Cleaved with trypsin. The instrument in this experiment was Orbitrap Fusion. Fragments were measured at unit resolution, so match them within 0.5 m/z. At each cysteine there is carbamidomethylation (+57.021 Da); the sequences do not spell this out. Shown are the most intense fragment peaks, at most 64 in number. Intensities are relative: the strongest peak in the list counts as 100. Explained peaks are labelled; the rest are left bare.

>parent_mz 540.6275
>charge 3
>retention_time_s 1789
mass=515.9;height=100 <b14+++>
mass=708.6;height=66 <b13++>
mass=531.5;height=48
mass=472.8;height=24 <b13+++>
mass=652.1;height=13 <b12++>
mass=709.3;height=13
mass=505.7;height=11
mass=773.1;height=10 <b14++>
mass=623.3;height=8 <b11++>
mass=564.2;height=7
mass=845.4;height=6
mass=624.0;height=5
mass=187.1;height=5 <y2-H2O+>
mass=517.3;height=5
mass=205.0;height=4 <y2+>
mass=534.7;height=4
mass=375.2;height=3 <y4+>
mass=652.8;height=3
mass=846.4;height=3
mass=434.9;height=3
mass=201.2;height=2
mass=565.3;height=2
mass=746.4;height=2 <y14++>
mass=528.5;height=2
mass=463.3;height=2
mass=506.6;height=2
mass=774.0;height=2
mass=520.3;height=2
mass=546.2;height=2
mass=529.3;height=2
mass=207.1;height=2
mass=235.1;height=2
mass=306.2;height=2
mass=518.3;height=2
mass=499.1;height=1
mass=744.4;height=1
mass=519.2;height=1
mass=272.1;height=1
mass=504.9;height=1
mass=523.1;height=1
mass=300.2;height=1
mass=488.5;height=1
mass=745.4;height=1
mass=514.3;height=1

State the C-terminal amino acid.
G, glycine.

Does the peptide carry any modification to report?
No modification to report.

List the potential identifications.
KAIADQLKDVYGLEG [firm]

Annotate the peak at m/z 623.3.
m/z 623.3 is due to b11++, that is, the first 11 residues (KAIADQLKDVY), charge 2+.

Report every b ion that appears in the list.
b11, b12, b13 and b14.